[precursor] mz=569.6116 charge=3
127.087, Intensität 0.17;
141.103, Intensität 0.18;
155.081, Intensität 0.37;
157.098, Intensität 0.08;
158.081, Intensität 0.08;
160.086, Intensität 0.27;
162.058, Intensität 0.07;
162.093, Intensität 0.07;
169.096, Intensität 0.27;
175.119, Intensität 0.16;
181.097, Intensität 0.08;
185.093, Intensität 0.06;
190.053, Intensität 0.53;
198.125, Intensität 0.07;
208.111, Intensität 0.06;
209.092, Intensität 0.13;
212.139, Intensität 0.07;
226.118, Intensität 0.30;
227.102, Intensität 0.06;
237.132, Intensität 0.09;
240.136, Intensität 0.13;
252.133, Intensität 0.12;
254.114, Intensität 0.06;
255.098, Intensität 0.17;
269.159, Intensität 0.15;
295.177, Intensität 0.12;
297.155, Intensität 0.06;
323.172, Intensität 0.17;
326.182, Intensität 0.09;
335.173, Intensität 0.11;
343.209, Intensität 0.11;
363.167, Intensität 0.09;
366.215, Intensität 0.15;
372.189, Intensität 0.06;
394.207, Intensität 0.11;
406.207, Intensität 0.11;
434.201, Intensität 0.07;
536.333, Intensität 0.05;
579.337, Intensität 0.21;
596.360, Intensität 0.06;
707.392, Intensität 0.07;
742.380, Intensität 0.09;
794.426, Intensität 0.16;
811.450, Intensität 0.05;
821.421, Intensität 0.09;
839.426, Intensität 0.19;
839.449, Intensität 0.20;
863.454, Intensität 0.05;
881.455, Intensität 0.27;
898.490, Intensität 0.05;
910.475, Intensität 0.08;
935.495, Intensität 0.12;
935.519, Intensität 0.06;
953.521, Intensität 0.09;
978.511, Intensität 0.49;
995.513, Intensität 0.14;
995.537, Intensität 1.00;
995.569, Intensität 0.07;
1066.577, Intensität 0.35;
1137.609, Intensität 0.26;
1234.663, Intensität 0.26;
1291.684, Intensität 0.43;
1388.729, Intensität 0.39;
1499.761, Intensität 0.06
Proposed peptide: (+42.01)-M(+15.99)EPGPAAPSSGAPRPAR
Probability correct: 99%
Next best: n/a
Modifications: acetylation on the N-terminus and oxidation on M1
Calculated monoisotopic mass: 1705.8206 Da
Precursor mass error: -4.5 ppm
Intensity explained: 72%
Protein: Solute carrier family 12, member 2 (Slc12a2, E9QM38)
Protein positions: 1-17
Organism: Mus musculus
Residues whose order the peaks leave open: S10-A12, P13-R14, P15-A16
Annotated peaks: 127.087 is internal PG-CO, 141.103 is internal PA-CO, 155.081 is internal PG, 157.098 is internal PS-CO, 162.058 is a1, 169.096 is internal PA, 175.119 is y1, 185.093 is internal PS, 190.053 is b1, 209.092 is internal EP-H2O, 226.118 is internal GPA, 227.102 is internal EP, 240.136 is internal PAA, 252.133 is internal PGP, 255.098 is b2-CH4SO, 297.155 is internal GPAA, 323.172 is internal PGPA, 326.182 is y3-NH3, 343.209 is y3, 394.207 is internal PGPAA, 579.337 is y5-NH3, 596.360 is y5, 707.392 is y7-NH3, 794.426 is y8-NH3, 811.450 is y8, 881.455 is y9-NH3, 898.490 is y9, 978.511 is y10-NH3, 995.537 is y10, 1066.577 is y11, 1137.609 is y12, 1234.663 is y13, 1291.684 is y14, 1388.729 is y15, 1499.761 is y16-H2O

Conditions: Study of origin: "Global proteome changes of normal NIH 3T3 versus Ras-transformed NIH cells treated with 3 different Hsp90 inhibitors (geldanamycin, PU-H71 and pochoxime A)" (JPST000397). The sample derives from Mus musculus. The sample: material: cultured fibroblast cells; time: 24 h treatment; medium: DMEM with 10% fetal bovine serum; mixed in run: normal NIH-3T3 and Ras-transformed NIH-3T3 cells treated with vehicle (DMSO), geldanamycin, PU-H71 or pochoxime A. The proteins underwent trypsin digestion. Instrument used: TripleTOF 5600.